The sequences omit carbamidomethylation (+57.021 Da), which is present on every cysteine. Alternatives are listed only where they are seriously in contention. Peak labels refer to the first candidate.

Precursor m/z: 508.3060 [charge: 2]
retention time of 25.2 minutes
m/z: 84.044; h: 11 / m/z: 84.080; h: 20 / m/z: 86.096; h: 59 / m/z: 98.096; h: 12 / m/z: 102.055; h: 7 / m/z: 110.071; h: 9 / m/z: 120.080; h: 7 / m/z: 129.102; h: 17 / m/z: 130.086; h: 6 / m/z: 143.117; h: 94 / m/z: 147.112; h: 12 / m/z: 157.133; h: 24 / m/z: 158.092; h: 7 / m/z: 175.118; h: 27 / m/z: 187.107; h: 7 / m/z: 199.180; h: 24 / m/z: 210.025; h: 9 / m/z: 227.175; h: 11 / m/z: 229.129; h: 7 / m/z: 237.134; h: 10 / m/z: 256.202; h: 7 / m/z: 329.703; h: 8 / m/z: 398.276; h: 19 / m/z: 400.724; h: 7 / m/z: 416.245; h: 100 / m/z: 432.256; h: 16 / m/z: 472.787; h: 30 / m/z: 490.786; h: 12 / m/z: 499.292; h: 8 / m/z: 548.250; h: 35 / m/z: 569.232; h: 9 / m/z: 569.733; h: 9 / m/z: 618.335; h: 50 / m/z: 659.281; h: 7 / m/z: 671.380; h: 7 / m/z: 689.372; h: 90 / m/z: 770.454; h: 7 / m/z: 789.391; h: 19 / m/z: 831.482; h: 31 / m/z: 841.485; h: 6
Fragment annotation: y1+ +R (175.118), y4+ +SVA (432.256), y5+ +W (618.335), y6+ +A (689.372), y7+ +K[Methyl] (831.482), y7++ (416.245), y8++ +L (472.787), b4+ (398.276), b6+ +WS (671.380), b7+ +V (770.454), b8+ +A (841.485), y1-NH3+ (158.092), y2-NH3+ (229.129), a2+ (157.133), int(SV) (187.107), int(LK[Methyl]) (256.202), immonium L/I (86.096)
First choice: ALK[Methyl]AWSVAR, probable
Modified residues: methylation on K3
Monoisotopic mass: 1014.5974 Da
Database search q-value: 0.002
From protein: Albumin (ALB, P02769)
Taxon: Bos taurus
Neutral mass: 1014.597 Da

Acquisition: The sample under study is from Mus musculus. The sample: material: keratinocytes; genotype: Cre-inducible TurboID-MAP3K1 transgenic. For digestion, trypsin was used. Tandem mass spectra were obtained on Orbitrap Eclipse by means of HCD fragmentation.